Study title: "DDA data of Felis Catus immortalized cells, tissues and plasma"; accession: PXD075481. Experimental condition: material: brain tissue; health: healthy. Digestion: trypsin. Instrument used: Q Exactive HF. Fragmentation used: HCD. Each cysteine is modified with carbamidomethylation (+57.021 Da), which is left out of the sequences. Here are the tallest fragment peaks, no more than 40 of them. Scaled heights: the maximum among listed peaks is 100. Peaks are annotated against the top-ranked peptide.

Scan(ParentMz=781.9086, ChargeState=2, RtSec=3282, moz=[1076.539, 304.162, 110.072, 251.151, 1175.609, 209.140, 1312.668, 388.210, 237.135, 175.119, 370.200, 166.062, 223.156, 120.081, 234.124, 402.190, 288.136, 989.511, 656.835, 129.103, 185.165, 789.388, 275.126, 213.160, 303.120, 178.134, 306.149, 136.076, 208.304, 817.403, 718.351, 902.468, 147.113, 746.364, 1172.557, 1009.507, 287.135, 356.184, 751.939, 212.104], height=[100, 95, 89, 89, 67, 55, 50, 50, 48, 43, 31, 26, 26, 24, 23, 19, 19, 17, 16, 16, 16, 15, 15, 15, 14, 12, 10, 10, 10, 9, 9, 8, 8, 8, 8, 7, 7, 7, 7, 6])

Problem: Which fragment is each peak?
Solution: 175.119 y(1), 304.162 y(2), 718.351 y(5), 789.388 y(6), 902.468 y(7), 989.511 y(8), 1076.539 y(9), 1175.609 y(10), 1312.668 y(11), 656.835 y(11)++, 251.151 b(2), 388.210 b(3), 287.135 y(2)-NH3, 370.200 b(3)-H2O, 223.156 a(2), 209.140 int(HV-CO), 237.135 int(HV), 275.126 int(HH), 110.072 imm(H)

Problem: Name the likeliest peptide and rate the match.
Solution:
  LHHVSSLAWLDER | 99%

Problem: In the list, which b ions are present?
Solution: b2 and b3.

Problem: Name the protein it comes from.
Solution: WD repeat domain 1 (WDR1, A0ABI7ZXA9), residues 576 to 588.

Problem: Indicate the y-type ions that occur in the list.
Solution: y1, y2, y5, y6, y7, y8, y9, y10 and y11.